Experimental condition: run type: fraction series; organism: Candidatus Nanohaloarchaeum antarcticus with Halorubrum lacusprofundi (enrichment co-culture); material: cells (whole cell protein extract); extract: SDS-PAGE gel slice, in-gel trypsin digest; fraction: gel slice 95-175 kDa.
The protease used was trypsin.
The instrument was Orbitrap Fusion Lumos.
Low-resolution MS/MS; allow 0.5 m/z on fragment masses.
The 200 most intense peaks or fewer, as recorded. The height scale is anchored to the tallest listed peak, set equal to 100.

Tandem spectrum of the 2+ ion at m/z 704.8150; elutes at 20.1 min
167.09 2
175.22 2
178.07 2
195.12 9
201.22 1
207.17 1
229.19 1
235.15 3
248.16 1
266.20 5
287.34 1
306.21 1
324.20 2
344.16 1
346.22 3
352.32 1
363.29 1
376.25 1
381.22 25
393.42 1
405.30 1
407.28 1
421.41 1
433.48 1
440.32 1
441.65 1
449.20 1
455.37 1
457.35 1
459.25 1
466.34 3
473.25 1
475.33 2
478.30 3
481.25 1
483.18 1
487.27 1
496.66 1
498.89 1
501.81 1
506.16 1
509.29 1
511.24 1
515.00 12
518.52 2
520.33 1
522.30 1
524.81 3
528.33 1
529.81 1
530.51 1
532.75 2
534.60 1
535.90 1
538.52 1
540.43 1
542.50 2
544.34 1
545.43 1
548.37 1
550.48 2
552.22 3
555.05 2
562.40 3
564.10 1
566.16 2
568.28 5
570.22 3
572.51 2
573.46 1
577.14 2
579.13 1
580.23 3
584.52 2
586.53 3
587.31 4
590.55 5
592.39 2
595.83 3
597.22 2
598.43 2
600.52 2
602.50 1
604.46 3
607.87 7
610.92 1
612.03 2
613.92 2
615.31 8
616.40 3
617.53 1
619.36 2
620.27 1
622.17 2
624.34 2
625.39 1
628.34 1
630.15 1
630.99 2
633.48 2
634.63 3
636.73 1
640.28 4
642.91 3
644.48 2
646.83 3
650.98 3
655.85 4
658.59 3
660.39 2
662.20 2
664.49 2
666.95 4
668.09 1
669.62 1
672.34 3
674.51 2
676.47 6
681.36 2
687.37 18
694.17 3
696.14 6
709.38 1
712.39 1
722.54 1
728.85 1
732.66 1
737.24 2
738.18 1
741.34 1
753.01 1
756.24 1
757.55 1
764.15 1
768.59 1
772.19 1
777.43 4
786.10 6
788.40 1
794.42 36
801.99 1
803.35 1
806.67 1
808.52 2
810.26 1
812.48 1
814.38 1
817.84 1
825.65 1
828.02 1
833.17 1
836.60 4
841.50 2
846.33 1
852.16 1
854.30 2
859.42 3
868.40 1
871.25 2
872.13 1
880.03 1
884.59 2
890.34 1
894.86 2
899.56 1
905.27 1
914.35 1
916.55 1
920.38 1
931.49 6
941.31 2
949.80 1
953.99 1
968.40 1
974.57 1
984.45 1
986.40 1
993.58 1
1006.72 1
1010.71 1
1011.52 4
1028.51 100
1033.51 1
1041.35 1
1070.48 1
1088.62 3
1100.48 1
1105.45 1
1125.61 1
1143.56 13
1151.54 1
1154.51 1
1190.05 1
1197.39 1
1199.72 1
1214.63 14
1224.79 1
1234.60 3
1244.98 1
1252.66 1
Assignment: GHADPHPETYER (99%)
Modifications: none
Molecular formula: C60H85N19O21
Explained intensity: 49%
Bond coverage: 8 of 11
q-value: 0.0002
Neutral mass: 1407.615 Da
Order taken from the database: P7-E8, T9-E11
What each peak is:
| m/z | ion |
|---|---|
| 568.28 | y4 |
| 794.42 | y6 |
| 931.49 | y7 |
| 466.34 | y7 2+ |
| 1028.51 | y8 |
| 515.00 | y8 2+ |
| 1143.56 | y9 |
| 1214.63 | y10 |
| 607.87 | y10 2+ |
| 676.47 | y11 2+ |
| 195.12 | b2 |
| 266.20 | b3 |
| 381.22 | b4 |
| 478.30 | b5 |
| 615.31 | b6 |
| 841.50 | b8 |
| 1234.60 | b11 |
| 777.43 | y6-NH3 |
| 1011.52 | y8-NH3 |
| 587.31 | a6 |
| 616.40 | b6 isotope |